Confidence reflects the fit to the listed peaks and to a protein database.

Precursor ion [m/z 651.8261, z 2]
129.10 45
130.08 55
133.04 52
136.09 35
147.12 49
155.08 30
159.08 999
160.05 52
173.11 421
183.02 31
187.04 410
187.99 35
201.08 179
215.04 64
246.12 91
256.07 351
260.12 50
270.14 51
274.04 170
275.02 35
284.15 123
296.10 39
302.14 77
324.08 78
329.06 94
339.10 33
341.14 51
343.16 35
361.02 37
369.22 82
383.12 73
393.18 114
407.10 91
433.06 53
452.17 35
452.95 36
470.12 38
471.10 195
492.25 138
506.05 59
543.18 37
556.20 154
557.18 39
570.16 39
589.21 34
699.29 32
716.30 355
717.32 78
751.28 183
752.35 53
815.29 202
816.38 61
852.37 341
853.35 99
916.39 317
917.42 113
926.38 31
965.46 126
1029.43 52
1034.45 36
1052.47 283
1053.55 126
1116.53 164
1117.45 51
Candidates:
* SVSLTVC[+57.0215]YM[+15.9949]VK, probability 99%
Chemical formula: C56H95N13O18S2 | Calculated mass: 1301.6359 Da | Precursor error: +1.3 ppm | Bond coverage: 8 of 10 | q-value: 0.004 | Residues the ladder does not order: S1-V2, M9-V10
Assignments:
* 147.12 = y1
* 393.18 = y3
* 556.20 = y4
* 716.30 = y5
* 815.29 = y6
* 916.39 = y7
* 1116.53 = y9
* 187.04 = b2
* 274.04 = b3
* 129.10 = y1-18
* 130.08 = y1-17
* 699.29 = y5-17
* 256.07 = b3-18
* 369.22 = b4-18
* 470.12 = b5-18
* 159.08 = a2
* 246.12 = y2 or a3
* 136.09 = Imm-Y
* 557.18 = y4 isotope
* 717.32 = y5 isotope
* 816.38 = y6 isotope
* 917.42 = y7 isotope
* 1117.45 = y9 isotope

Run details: Proteolysis was carried out with trypsin. Fragmentation: HCD. Fragment masses are of low resolution, good to about 0.5 m/z.